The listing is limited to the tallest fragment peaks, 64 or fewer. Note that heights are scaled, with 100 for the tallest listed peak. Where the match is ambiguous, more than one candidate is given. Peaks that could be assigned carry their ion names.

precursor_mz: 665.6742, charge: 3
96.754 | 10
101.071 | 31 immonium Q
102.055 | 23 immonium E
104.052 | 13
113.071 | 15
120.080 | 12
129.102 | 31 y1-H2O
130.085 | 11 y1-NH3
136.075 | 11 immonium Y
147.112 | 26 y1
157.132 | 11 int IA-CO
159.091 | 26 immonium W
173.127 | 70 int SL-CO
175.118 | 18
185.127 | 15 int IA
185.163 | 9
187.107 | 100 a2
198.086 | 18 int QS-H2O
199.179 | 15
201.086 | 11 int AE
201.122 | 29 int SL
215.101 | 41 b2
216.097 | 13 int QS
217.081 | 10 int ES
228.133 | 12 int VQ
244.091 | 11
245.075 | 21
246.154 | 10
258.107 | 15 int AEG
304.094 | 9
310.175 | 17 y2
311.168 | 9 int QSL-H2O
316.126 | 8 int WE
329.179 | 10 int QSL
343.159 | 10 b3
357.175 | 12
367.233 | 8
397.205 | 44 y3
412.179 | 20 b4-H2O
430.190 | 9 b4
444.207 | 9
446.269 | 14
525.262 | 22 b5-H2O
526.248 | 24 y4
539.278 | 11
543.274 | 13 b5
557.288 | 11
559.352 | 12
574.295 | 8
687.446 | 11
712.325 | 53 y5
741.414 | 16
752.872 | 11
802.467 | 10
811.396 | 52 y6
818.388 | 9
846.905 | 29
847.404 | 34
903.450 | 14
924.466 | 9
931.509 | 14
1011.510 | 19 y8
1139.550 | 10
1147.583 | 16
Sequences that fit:
1. DVQSLIAEGASLVWESYK 0.99
Modifications: none
Elemental formula: C90H139N21O30
Error: +0.6 ppm
Cleavages seen: 11 of 17
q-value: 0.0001
Observed mass: 1994.001 Da
Residues whose order the peaks leave open: D1-V2, I6-A10, S11-L12

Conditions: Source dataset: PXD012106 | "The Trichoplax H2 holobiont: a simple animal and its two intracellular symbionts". The sample originates from Trichoplax sp. H2. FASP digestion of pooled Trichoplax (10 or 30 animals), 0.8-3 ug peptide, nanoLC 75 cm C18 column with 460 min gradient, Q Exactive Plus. Recorded for this sample: material: whole animals. Enzymatic digestion was performed using trypsin. Frag. method: HCD.